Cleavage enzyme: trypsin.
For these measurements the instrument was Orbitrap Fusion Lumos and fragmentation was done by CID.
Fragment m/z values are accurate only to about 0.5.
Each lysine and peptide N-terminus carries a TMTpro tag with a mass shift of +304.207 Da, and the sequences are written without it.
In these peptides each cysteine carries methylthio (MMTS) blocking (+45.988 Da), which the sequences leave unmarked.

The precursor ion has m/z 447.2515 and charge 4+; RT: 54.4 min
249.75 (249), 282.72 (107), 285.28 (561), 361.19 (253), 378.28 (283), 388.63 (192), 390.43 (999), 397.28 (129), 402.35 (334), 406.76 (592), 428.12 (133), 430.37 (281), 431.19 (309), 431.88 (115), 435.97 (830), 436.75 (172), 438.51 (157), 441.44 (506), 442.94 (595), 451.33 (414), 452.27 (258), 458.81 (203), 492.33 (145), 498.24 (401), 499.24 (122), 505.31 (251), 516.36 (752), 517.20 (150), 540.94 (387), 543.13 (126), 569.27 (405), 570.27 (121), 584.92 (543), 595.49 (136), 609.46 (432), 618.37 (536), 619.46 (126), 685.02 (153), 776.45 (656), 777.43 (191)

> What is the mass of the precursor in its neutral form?
The calculation (m/z − 1.00728) × 4 returns 1784.977 Da.

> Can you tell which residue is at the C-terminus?
R = arginine.

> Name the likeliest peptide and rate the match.
LSLHDLPHAHWR (prob. 99%)

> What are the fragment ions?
{"249.75": "y3^2", "285.28": "y4^2", "361.19": "y2", "378.28": "b4^2", "390.43": "y9^3 or a1", "402.35": "y6^2", "406.76": "b8^3", "428.12": "y10^3", "435.97": "b5^2", "442.94": "parent-H2O^4", "458.81": "y7^2", "492.33": "b6^2", "498.24": "y3", "499.24": "y3 isotope", "505.31": "b2", "516.36": "y8^2", "540.94": "b7^2", "569.27": "y4", "570.27": "y4 isotope", "584.92": "y9^2", "609.46": "b8^2", "618.37": "b3", "619.46": "b3 isotope", "685.02": "y11^2"}

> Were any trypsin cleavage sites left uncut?
None.

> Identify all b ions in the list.
b2, b3, b4, b5, b6, b7 and b8.

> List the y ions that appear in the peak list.
y2, y3, y4, y6, y7, y8, y9, y10 and y11.

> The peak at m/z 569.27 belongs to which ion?
The ion at m/z 569.27 is y4, corresponding to the last 4 residues (AHWR), charge 1+.